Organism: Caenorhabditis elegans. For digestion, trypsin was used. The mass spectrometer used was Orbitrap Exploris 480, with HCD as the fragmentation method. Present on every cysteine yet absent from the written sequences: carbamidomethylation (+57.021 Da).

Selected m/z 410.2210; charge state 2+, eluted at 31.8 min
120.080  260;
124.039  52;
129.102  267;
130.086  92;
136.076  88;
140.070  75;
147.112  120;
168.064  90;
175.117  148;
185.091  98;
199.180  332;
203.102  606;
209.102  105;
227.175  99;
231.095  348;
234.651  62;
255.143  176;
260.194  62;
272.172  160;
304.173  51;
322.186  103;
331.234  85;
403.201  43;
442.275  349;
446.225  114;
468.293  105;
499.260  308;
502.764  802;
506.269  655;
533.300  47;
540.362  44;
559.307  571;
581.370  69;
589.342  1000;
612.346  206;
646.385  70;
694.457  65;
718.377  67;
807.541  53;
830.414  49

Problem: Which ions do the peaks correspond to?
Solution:
* 175.117 = y1 +R
* 272.172 = y2 +P
* 442.275 = y4 +GL
* 589.342 = y5 +F
* 718.377 = y6 +E
* 231.095 = b2 +TE
* 255.143 = y2-NH3
* 203.102 = a2
* 120.080 = immonium F

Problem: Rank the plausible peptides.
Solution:
  TEFGLPR | secure, 99%

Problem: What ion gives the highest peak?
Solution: The peak at m/z 589.342 comes from y5, that is, the last 5 residues (FGLPR), charge 1+.

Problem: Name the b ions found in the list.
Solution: b2.

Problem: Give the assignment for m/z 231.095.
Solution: Peak at m/z 231.095, assigned b2: the first 2 residues (TE), charge 1+.